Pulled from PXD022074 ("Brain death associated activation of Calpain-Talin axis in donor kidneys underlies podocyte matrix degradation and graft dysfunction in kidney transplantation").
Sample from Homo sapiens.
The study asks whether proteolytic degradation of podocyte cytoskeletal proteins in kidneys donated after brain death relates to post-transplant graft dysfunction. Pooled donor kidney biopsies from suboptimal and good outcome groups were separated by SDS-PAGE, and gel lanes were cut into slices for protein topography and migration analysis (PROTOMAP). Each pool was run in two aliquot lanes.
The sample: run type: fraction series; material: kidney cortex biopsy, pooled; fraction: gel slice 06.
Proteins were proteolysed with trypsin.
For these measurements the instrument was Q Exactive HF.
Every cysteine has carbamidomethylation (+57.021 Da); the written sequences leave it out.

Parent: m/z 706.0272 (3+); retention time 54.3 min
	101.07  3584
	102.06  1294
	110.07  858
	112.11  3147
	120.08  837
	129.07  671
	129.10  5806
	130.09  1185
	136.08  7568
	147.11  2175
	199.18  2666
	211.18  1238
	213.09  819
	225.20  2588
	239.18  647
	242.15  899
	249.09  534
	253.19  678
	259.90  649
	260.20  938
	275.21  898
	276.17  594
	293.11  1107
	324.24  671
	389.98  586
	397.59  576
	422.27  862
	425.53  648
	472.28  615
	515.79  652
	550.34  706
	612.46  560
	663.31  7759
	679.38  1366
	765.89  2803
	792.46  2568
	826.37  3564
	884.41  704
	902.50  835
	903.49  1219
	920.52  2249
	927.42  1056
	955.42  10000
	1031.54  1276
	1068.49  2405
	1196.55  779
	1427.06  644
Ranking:
- [Acetyl]-RFSTEYELQQLEQFKK (0.80)
Observed mass: 2115.060 Da
Ions assigned: imm. Q 101.07 | imm. E 102.06 | imm. F 120.08 | y1-H2O 129.10 | y1-NH3 130.09 | imm. Y 136.08 | y1 147.11 | int. LQ 242.15 | y2 275.21 | int. EY 293.11 | y3 422.27 | y8-H2O(2+) 515.79 | y4 550.34 | b5 663.31 | y5 679.38 | y6 792.46 | b6 826.37 | y7-H2O 902.50 | y7-NH3 903.49 | y7 920.52 | a7 927.42 | b7 955.42 | y8-NH3 1031.54 | b8 1068.49 | b9 1196.55